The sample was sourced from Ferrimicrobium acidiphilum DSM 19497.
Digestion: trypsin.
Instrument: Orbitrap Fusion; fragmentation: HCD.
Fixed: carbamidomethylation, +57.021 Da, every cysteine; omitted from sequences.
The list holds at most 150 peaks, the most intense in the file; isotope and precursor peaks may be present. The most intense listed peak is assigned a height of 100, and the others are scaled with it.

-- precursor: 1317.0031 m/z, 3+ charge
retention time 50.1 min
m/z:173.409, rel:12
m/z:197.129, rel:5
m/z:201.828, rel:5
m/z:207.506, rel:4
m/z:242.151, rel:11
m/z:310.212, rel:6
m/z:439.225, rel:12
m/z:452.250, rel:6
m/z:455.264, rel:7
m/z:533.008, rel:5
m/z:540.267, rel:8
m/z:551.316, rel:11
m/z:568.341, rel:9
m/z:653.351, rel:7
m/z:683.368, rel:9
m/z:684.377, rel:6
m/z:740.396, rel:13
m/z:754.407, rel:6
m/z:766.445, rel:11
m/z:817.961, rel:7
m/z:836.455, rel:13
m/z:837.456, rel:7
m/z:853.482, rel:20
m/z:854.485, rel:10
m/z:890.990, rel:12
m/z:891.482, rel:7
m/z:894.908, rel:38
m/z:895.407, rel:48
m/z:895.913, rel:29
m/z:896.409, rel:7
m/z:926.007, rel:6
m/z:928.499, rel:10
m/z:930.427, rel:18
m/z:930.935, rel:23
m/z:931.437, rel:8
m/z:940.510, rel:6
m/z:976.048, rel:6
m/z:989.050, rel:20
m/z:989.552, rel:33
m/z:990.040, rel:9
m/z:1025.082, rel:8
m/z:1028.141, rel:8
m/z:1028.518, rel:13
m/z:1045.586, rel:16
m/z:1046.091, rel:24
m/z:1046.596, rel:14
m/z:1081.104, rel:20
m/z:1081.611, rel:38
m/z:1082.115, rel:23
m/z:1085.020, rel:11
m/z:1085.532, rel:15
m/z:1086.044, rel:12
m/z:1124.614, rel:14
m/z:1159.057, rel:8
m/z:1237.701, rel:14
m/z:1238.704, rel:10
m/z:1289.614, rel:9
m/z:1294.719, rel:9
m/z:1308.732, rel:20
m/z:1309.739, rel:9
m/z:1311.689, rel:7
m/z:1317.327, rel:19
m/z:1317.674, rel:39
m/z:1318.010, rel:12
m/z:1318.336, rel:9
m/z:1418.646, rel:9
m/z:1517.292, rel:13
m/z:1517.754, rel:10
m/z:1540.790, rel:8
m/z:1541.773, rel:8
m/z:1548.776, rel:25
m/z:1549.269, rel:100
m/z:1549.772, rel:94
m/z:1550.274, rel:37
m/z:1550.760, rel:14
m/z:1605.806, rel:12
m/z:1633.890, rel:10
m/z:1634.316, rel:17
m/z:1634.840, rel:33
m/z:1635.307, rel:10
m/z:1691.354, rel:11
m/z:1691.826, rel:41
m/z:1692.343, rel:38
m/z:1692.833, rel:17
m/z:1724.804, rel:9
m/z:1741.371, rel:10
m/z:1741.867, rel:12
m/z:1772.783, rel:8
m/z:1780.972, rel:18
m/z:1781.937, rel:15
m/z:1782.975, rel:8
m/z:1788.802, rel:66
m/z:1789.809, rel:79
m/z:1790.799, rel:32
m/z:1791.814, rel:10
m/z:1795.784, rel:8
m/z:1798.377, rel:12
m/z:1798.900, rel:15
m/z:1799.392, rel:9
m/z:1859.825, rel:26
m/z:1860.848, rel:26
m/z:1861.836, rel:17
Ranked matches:
#1 LGALNVDGLPSTRPIEFPVIAPSDAENM[Oxidation]FDLLTYEK	confident, 99%
Molecular formula: C178H278N42O57S | Monoisotopic mass: 3947.9867 Da | Mass error: +0.2 ppm | Intensity explained: 50% | Cleavages seen: 18 of 35 | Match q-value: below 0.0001 | Protein: Aminopeptidase (pepN, A0A0D8FXE1) | Protein positions: 353-388
Annotation: 439.23 [y3]; 540.27 [y4]; 653.35 [y5]; 766.45 [y6]; 1028.52 [y8]; 1289.61 [y10]; 1418.65 [y11]; 1788.80 [y15]; 894.91 [y15(2+)]; 1859.83 [y16]; 930.43 [y16(2+)]; 1085.02 [y19(2+)]; 1548.78 [y27(2+)]; 1691.35 [y30(2+)]; 242.15 [b3]; 568.34 [b6]; 683.37 [b7]; 740.40 [b8]; 853.48 [b9]; 1294.72 [b13]; 1633.89 [b16]; 1780.97 [b17]; 890.99 [b17(2+)]; 989.05 [b19(2+)]; 1045.59 [b20(2+)]; 1081.10 [b21(2+)]; 1724.80 [y15-CH4SO]; 452.25 [b5-NH3]; 551.32 [b6-NH3]; 836.46 [b9-NH3]; 197.13 [int(PV)]; 310.21 [int(PVI)]; 684.38 [b7 iso1]; 837.46 [b9-NH3 iso1]; 854.49 [b9 iso1]; 895.41 [y15(2+) iso1]; 895.91 [y15(2+) iso2]; 896.41 [y15(2+) iso3]; 930.94 [y16(2+) iso1]; 931.44 [y16(2+) iso2]; 989.55 [b19(2+) iso1]; 1046.09 [b20(2+) iso1]; 1046.60 [b20(2+) iso2]; 1081.61 [b21(2+) iso1]; 1082.12 [b21(2+) iso2]; 1789.81 [y15 iso1]; 1790.80 [y15 iso2]; 1791.81 [y15 iso3]